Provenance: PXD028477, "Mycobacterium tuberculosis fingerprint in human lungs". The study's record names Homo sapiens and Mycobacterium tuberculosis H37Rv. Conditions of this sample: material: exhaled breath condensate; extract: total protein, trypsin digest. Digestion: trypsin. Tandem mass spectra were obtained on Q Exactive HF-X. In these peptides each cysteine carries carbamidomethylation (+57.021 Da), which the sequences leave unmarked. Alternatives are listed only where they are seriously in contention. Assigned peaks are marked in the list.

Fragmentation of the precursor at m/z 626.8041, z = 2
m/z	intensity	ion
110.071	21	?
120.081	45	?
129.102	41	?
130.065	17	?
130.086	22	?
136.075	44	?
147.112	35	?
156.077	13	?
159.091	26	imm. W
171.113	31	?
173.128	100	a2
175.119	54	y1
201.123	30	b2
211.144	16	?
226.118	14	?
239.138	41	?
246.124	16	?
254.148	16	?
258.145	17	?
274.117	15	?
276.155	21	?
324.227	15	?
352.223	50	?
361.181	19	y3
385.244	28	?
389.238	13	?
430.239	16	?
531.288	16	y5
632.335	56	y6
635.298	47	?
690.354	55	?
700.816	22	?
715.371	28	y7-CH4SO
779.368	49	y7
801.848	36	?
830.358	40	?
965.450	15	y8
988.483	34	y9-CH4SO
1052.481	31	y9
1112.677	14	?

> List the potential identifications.
SLSWM[Oxidation]TAVGER
Assignment confidence: secure, 99%
Lower-ranked matches: none

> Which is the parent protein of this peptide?
F420-dependent glucose-6-phosphate dehydrogenase (fgd1, P9WNE1, Mycobacterium tuberculosis), residues 54 to 64.

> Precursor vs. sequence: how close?
Expected m/z 626.8032; deviation +1.5 ppm.